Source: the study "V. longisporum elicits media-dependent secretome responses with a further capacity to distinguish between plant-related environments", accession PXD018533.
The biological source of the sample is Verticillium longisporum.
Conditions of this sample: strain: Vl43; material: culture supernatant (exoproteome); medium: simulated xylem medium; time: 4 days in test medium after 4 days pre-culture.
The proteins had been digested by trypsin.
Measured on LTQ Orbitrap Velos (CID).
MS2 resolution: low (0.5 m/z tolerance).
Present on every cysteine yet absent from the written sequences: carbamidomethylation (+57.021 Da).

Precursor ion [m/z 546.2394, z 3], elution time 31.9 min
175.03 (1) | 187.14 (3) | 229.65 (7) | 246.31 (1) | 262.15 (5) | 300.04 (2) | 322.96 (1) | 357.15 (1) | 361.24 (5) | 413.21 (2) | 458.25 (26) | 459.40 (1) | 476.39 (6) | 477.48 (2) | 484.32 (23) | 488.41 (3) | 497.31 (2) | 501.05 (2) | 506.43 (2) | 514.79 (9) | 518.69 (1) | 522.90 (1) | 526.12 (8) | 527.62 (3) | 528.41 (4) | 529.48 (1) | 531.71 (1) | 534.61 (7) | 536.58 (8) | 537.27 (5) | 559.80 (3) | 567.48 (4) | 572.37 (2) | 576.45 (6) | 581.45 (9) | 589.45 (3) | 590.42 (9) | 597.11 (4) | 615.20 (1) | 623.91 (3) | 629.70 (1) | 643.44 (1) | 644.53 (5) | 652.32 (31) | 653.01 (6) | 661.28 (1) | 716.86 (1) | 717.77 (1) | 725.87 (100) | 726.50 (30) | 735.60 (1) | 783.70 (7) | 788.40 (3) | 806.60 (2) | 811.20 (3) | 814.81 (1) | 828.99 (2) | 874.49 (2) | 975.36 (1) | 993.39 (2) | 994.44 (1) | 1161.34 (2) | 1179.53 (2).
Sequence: ADFGKPM[Oxidation]DDWPGER (prob. 99%)
Modified residues: oxidation on M7
Calculated monoisotopic mass: 1635.6988 Da
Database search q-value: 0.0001
Precursor neutral mass: 1635.696 Da
Order not shown by the fragments: P6-D9, G12-R14
Ion assignments:
175.03 (1) [unassigned] | 187.14 (3) [b2] | 229.65 (7) [y4++] | 246.31 (1) [unassigned] | 262.15 (5) [unassigned] | 300.04 (2) [unassigned] | 322.96 (1) [unassigned] | 357.15 (1) [unassigned] | 361.24 (5) [y3] | 413.21 (2) [unassigned] | 458.25 (26) [y4] | 459.40 (1) [y4 isotope] | 476.39 (6) [unassigned] | 477.48 (2) [unassigned] | 484.32 (23) [y12+++] | 488.41 (3) [b9-H2O++] | 497.31 (2) [b9++] | 501.05 (2) [unassigned] | 506.43 (2) [unassigned] | 514.79 (9) [unassigned] | 518.69 (1) [unassigned] | 522.90 (1) [unassigned] | 526.12 (8) [unassigned] | 527.62 (3) [unassigned] | 528.41 (4) [unassigned] | 529.48 (1) [unassigned] | 531.71 (1) [unassigned] | 534.61 (7) [unassigned] | 536.58 (8) [unassigned] | 537.27 (5) [unassigned] | 559.80 (3) [y9++] | 567.48 (4) [unassigned] | 572.37 (2) [unassigned] | 576.45 (6) [unassigned] | 581.45 (9) [b10-H2O++] | 589.45 (3) [unassigned] | 590.42 (9) [b10++] | 597.11 (4) [unassigned] | 615.20 (1) [unassigned] | 623.91 (3) [y10++] | 629.70 (1) [unassigned] | 643.44 (1) [unassigned] | 644.53 (5) [y5] | 652.32 (31) [y11++] | 653.01 (6) [unassigned] | 661.28 (1) [unassigned] | 716.86 (1) [unassigned] | 717.77 (1) [unassigned] | 725.87 (100) [y12++] | 726.50 (30) [unassigned] | 735.60 (1) [unassigned] | 783.70 (7) [y13++] | 788.40 (3) [unassigned] | 806.60 (2) [unassigned] | 811.20 (3) [unassigned] | 814.81 (1) [unassigned] | 828.99 (2) [unassigned] | 874.49 (2) [unassigned] | 975.36 (1) [unassigned] | 993.39 (2) [unassigned] | 994.44 (1) [unassigned] | 1161.34 (2) [unassigned] | 1179.53 (2) [unassigned].